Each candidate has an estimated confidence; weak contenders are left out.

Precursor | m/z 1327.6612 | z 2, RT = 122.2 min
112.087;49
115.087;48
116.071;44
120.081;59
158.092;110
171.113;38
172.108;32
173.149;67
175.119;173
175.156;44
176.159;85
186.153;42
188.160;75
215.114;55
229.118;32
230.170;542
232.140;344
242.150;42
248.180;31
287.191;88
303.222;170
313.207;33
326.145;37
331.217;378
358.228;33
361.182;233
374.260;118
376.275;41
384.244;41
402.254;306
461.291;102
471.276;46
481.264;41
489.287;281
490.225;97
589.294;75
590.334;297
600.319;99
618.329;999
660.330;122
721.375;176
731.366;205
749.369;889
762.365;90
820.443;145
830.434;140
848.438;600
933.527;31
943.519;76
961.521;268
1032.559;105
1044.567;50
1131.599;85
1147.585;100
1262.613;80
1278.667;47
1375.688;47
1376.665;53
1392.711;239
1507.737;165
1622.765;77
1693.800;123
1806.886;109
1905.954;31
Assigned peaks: {"imm R-NH3": 112.087, "imm F": 120.081, "y1-NH3": 158.092, "int VA": 171.113, "y1": 175.119, "y2-NH3": 215.114, "int VE": 229.118, "intact tag": 230.170, "y2": 232.140, "int VAA": 242.150, "a1": 303.222, "b1": 331.217, "y3": 361.182, "a2": 374.260, "b2-H2O": 384.244, "b2": 402.254, "a3": 461.291, "b3-H2O": 471.276, "b3": 489.287, "y4": 490.225, "y5": 589.294, "a4": 590.334, "b4-H2O": 600.319, "b4": 618.329, "y6": 660.330, "a5": 721.375, "y7": 731.366, "b5": 749.369, "a6": 820.443, "y8": 830.434, "b6": 848.438, "a7": 933.527, "y9": 943.519, "b7": 961.521, "b8": 1032.559, "y10": 1044.567, "y11": 1131.599, "b9": 1147.585, "b10": 1262.613, "y12": 1278.667, "y13-NH3": 1375.688, "b11": 1376.665, "y13": 1392.711, "y14": 1507.737, "y15": 1622.765, "y16": 1693.800, "y17": 1806.886, "y18": 1905.954}
Peptide candidates:
1) (tmt)-TASEMVLADDNFSTIVAAVEEGR (0.99)
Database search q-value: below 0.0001 | Measured neutral mass: 2653.308 Da

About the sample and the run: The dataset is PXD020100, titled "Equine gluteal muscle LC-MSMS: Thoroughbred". Taxon: Equus caballus. Sample details: strain: Thoroughbred; material: gluteus medius muscle; mixed groups: 5 RER-susceptible and 5 control horses in one TMT11 multiplex. The digest was prepared with trypsin. Data were collected on Q Exactive HF.